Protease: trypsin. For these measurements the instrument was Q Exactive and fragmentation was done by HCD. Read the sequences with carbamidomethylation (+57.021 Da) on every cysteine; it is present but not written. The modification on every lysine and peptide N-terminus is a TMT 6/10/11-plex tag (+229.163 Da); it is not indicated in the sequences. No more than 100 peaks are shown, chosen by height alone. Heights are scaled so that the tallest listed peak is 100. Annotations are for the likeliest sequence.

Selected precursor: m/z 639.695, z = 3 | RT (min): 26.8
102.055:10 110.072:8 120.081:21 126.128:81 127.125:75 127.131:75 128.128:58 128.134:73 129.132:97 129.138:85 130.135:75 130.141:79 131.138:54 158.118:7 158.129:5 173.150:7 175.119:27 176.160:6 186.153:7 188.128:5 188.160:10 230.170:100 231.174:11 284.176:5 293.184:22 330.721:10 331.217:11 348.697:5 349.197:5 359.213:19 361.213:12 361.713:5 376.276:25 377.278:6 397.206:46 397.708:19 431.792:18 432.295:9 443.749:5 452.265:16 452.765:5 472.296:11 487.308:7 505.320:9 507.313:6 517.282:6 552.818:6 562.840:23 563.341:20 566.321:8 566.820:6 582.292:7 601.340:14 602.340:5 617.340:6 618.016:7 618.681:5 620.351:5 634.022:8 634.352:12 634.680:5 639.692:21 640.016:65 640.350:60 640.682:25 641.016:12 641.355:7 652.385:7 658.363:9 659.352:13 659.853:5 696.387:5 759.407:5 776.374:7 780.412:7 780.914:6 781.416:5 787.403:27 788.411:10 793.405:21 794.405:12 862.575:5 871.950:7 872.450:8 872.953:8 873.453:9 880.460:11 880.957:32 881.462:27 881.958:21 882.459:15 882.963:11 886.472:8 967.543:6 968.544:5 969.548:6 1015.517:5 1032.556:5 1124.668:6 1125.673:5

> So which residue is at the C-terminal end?
Lysine, written K.

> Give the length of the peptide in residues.
Number of residues: 9.

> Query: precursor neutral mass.
Taking the proton mass 1.00728 off the m/z and then multiplying by 3 gives 1916.063 Da.

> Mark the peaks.
y1+ = 376.276; y2+ = 505.320; y3+ = 862.575; y3++ = 431.792; y5+ = 1124.668; y5++ = 562.840; y6++ = 620.351; b4+ = 793.405; b4++ = 397.206; y2-H2O+ = 487.308; b4-NH3+ = 776.374; parent-NH3+++ = 634.022; parent+++ = 639.692; E immonium = 102.055; F immonium = 120.081; cleaved tag = 230.170; reporter ion = 126.128; reporter ion = 127.125; reporter ion = 127.131; reporter ion = 128.128; reporter ion = 128.134; reporter ion = 129.132; reporter ion = 129.138; reporter ion = 130.135; reporter ion = 130.141; reporter ion = 131.138; cleaved tag isotope = 231.174; y1+ isotope = 377.278; b4++ isotope = 397.708; y3++ isotope = 432.295; y5++ isotope = 563.341; parent-NH3+++ isotope = 634.352; b4+ isotope = 794.405; y5+ isotope = 1125.673

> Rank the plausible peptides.
1. YREN(+0.98)FDKEK - 0.98